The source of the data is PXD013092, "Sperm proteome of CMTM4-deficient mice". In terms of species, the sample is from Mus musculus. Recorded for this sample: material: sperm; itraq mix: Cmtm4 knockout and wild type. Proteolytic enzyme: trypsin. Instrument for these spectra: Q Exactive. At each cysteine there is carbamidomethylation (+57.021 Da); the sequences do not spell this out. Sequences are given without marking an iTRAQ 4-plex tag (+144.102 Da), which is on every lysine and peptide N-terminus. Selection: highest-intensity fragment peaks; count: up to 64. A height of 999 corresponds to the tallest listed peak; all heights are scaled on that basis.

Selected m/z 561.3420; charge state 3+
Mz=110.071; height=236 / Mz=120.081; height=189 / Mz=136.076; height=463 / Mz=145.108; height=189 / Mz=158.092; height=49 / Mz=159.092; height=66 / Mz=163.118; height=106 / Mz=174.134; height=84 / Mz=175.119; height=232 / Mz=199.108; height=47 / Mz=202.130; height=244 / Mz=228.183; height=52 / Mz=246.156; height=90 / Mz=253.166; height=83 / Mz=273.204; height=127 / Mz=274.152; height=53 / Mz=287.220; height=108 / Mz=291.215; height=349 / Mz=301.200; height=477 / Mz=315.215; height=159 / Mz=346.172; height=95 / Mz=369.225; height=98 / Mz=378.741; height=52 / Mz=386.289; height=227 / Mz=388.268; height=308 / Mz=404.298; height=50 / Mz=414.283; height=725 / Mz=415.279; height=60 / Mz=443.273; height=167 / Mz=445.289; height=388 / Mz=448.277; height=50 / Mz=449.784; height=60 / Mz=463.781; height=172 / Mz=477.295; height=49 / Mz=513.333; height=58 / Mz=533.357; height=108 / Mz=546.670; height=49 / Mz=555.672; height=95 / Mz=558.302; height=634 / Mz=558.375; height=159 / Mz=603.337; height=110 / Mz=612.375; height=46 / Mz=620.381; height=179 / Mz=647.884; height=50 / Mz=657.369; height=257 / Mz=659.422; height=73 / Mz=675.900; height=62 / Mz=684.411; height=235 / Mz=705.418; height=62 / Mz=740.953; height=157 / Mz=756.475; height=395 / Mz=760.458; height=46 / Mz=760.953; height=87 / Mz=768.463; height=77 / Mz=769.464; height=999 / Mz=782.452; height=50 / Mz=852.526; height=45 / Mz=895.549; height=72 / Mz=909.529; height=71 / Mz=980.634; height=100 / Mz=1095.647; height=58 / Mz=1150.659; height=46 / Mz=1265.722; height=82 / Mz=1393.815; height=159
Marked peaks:
291.215,y1
388.268,y2
445.289,y3
558.375,y4
659.422,y5
756.475,y6
378.741,y6^2+
513.333,y8^2+
620.381,y10^2+
684.411,y11^2+
740.953,y12^2+
202.130,b1
315.215,b2
443.273,b3
558.302,b4
657.369,b5
463.781,b7^2+
647.884,b11^2+
273.204,y1-H2O
895.549,y7-NH3
448.277,y7-NH3^2+
675.900,y11-NH3^2+
909.529,b7-NH3
174.134,a1
287.220,a2
415.279,a3
555.672,p-NH3^3+
199.108,int(PT)
145.108,tag ion
Best hit: GLQDVLRPTLGPK (99%)
Formula: C70[13C]6H132N20[15N]2O20
Calculated monoisotopic mass: 1681.0130 Da
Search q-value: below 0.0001
Organism: Mus musculus
Neutral mass: 1681.004 Da
Order not fixed by the main ion series: L6-R7